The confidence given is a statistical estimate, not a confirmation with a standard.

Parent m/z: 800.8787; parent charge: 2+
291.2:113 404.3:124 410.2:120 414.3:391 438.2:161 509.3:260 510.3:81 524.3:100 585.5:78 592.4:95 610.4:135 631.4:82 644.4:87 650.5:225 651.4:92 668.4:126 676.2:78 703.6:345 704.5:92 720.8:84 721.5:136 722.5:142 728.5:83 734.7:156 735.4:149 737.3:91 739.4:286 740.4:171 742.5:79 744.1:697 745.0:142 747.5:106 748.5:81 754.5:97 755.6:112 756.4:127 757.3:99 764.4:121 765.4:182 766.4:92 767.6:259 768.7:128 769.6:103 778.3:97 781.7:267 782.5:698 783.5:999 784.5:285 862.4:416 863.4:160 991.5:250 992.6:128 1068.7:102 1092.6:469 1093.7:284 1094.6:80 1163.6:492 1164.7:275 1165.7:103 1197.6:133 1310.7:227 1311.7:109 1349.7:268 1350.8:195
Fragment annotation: 291.2 (y3 +GSK); 404.3 (y4 +L); 631.4 (y6 +QV); 862.4 (y8 +GC(pam)); 991.5 (y9 +E); 1092.6 (y10 +T); 1163.6 (y11 +A); 1349.7 (y12 +W); 744.1 (y13^2 +H); 438.2 (b4); 509.3 (b5 +A); 610.4 (b6 +T); 739.4 (b7 +E); 1197.6 (b11); 1310.7 (b12 +L); 592.4 (b6-18); 778.3 (b8-18); 410.2 (a4); 510.3 (b5 13C); 740.4 (b7 13C); 863.4 (y8 13C); 992.6 (y9 13C); 1093.7 (y10 13C); 1164.7 (y11 13C); 1311.7 (b12 13C); 1350.8 (y12 13C)
Likeliest peptide: GGHWATEGC(pam)QVLGSK
Est. probability: 75%
Runners-up: none

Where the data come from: The sample material stems from Homo sapiens. Conditions of this sample: material: carotid atherosclerotic plaque tissue; clinical group: carotid atherosclerosis; method: SDS-PAGE in-gel tryptic digest, label-free LC-MS/MS; fraction: gel band 7. Protein digestion was performed with trypsin. These are CID spectra. The fragment scans are low resolution (about ±0.5 m/z).